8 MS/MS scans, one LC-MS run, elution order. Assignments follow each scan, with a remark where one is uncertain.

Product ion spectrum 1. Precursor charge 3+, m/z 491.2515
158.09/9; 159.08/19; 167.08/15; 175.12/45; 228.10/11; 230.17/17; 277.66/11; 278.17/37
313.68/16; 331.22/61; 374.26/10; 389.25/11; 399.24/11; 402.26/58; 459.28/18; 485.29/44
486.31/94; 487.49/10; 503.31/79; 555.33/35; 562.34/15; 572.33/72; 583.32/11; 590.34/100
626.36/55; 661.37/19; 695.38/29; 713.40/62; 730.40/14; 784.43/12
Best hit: (tmt)-TATSASAS(ph)PTLR [secure, 99%]
Assignments:
- y1-NH3, 158.09
- int(SA), 159.08
- y1, 175.12
- tag ion, 230.17
- y5-H3PO4 2+, 278.17
- y6-H3PO4 2+, 313.68
- b1, 331.22
- a2, 374.26
- y3, 389.25
- b2, 402.26
- b3-H2O, 485.29
- y4, 486.31
- b3, 503.31
- y5-H3PO4, 555.33
- a4, 562.34
- b4-H2O, 572.33
- b4, 590.34
- y6-H3PO4, 626.36
- b5, 661.37
- y7-H3PO4, 713.40
- b6-H2O, 730.40
- y8-H3PO4, 784.43

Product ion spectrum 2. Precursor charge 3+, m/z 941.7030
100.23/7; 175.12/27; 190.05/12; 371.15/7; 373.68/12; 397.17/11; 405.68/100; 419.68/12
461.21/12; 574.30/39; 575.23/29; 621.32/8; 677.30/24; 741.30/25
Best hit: (ac)-M(ox)DRNPS(ph)PPPPTC(cam)GSEDEEDLGGGDR [probable, 90%]
Assignments:
- y1, 175.12
- b1, 190.05
- b6-H3PO4 2+, 371.15
- b7-H3PO4 2+, 419.68
- y5, 461.21
- y6, 574.30
- b4, 575.23
- b6-H3PO4, 741.30

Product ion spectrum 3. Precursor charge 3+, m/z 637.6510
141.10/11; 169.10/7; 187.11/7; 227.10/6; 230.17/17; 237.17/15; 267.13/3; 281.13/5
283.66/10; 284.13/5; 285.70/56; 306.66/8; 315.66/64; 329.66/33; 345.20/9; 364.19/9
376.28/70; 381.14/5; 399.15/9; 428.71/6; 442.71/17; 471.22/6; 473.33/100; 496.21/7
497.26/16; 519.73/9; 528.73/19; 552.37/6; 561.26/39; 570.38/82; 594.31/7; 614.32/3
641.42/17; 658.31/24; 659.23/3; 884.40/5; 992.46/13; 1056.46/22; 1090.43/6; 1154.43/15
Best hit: (tmt)-LARRAEMGS(ph)SS(ph)K(tmt) [uncertain, 40%]; else (tmt)-LARRAEMGSS(ph)S(ph)K(tmt) [outside chance, 35%]; else (tmt)-LARRAEMGS(ph)S(ph)SK(tmt) [outside chance, 15%]
Localization is not certain.
Assignments for the leading candidate:
- b3 2+, 285.70
- y3-H2O 2+, 306.66
- y3 2+, 315.66
- y1, 376.28
- y4 2+, 399.15
- b3-H2O, 552.37
- b3, 570.38

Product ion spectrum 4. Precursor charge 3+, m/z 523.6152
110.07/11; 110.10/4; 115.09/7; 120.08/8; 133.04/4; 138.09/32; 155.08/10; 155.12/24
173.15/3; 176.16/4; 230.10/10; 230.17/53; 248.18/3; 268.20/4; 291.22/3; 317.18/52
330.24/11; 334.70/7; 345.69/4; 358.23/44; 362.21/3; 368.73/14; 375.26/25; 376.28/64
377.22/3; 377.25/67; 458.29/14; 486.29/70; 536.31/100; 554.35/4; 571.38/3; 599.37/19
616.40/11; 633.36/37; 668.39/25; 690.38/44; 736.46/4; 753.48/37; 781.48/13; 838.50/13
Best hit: (tmt)-QQLS(ph)IGPC(cam)K(tmt) [secure, 99%]
Assignments:
- immonium C(cam), 133.04
- int(GP), 155.08
- tag ion, 230.17
- y3 2+, 317.18
- a1, 330.24
- y4 2+, 345.69
- b1, 358.23
- y1, 376.28
- a2, 458.29
- b2, 486.29
- y2, 536.31
- a3, 571.38
- b3, 599.37
- y3, 633.36
- b4-H3PO4, 668.39
- y4, 690.38
- b5-H3PO4, 781.48
- b6-H3PO4, 838.50

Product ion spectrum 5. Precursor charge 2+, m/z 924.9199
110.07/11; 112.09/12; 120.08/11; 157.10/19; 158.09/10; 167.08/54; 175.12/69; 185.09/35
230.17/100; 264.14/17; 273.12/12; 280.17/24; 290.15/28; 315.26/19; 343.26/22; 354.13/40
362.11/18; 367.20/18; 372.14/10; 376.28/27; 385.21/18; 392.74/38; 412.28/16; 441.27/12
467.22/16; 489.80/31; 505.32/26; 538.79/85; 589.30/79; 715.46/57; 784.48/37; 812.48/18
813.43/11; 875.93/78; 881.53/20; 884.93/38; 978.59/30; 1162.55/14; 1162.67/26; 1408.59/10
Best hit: (tmt)-IS(ph)ESGQFSDGLEDR [uncertain, 60%]; else (tmt)-ISES(ph)GQFSDGLEDR [outside chance, 30%]
Localization is not certain.
Assignments for the leading candidate:
- immonium R-NH3, 112.09
- immonium F, 120.08
- y1-NH3, 158.09
- y1, 175.12
- tag ion, 230.17
- y2-NH3, 273.12
- y2, 290.15
- a1, 315.26
- b1, 343.26
- b2-H3PO4, 412.28
- y5, 589.30
- b6-H3PO4, 813.43
- precursor-H3PO4 2+, 875.93
- b9-H3PO4, 1162.55
- y13-H3PO4, 1408.59

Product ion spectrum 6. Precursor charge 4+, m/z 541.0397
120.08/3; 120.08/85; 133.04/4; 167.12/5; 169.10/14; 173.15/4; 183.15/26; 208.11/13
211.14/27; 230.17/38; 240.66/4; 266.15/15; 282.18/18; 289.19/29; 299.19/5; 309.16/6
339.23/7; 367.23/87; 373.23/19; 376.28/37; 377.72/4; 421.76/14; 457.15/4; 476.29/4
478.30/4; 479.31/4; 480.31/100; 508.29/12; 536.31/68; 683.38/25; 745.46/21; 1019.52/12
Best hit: (tmt)-HIPPAPLASS(ph)PTFC(cam)K(tmt) [favoured, 70%]; else (tmt)-HIPPAPLAS(ph)SPTFC(cam)K(tmt) [outside chance, 15%]; else (tmt)-HIPPAPLASSPT(ph)FC(cam)K(tmt) [outside chance, 10%]
Localization is not certain.
Assignments for the leading candidate:
- immonium F, 120.08
- immonium C(cam), 133.04
- int(PA), 169.10
- int(IP-CO), 183.15
- int(IP), 211.14
- tag ion, 230.17
- b2 2+, 240.66
- int(PPA), 266.15
- int(APL), 282.18
- b3 2+, 289.19
- a1, 339.23
- b1, 367.23
- b5 2+, 373.23
- y1, 376.28
- b6 2+, 421.76
- int(PPAPL), 476.29
- b7 2+, 478.30
- b2, 480.31
- y2, 536.31
- y3, 683.38
- b5, 745.46

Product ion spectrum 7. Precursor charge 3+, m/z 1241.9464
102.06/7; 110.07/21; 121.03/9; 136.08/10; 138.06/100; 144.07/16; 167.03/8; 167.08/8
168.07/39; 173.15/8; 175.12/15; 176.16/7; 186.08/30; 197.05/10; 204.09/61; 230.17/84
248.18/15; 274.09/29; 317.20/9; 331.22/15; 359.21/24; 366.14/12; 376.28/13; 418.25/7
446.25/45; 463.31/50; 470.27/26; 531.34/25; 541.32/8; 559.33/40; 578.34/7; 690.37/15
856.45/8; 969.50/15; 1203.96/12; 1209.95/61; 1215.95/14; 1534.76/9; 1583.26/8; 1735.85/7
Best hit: (tmt)-ESLPS(ph)TVSANSLYEPEGERQESSVFLDSK(tmt) [outside chance, 30%]; else (tmt)-ESLPST(ph)VSANSLYEPEGERQESSVFLDSK(tmt) [outside chance, 15%]
Localization is not certain.
Assignments for the leading candidate:
- immonium E, 102.06
- immonium Y, 136.08
- tag ion, 230.17
- a1, 331.22
- b1, 359.21
- y1, 376.28
- a2, 418.25
- b2, 446.25
- y2, 463.31
- a3, 531.34
- b3-H2O, 541.32
- b3, 559.33
- y3, 578.34
- y26 2+, 1583.26

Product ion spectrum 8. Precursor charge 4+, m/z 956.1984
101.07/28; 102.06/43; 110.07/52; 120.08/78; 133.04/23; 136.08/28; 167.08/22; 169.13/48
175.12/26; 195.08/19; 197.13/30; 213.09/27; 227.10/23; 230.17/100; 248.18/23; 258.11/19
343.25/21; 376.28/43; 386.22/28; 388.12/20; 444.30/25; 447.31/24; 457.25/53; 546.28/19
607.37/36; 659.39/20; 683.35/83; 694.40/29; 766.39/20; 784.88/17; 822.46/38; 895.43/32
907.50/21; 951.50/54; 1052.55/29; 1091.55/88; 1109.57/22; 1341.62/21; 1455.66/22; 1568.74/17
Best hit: (tmt)-LTYSQETC(cam)ENLQEM(ox)LGELFTPVET(ph)PEAPNR [secure, 99%]
Assignments:
- immonium Q, 101.07
- immonium E, 102.06
- immonium F, 120.08
- immonium C(cam), 133.04
- immonium Y, 136.08
- int(PV-CO), 169.13
- y1, 175.12
- int(PV), 197.13
- int(PE), 227.10
- tag ion, 230.17
- int(QE), 258.11
- b1, 343.25
- y3, 386.22
- b2, 444.30
- y4, 457.25
- y10-H3PO4 2+, 546.28
- b3, 607.37
- y6, 683.35
- b4, 694.40
- y7-H3PO4, 766.39
- b5, 822.46
- y8-H3PO4, 895.43
- b6, 951.50
- b7, 1052.55
- y10-H3PO4, 1091.55
- b9, 1341.62
- b10, 1455.66
- b11, 1568.74

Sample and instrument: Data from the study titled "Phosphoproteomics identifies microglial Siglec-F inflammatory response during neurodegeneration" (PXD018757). Sample species: Mus musculus. Urea lysis, trypsin digestion, TMT 6/10-plex labelling, pTyr IP plus IMAC, pSer/pThr motif IP, high-pH fractionation, Fe-NTA; nanoLC-MS/MS on Q Exactive Plus/HF-X Orbitrap, HCD. The sample: method: TMT labelled, phosphopeptide enrichment, LC-MS/MS. The proteins had been digested by trypsin. Peptide fragmentation: HCD.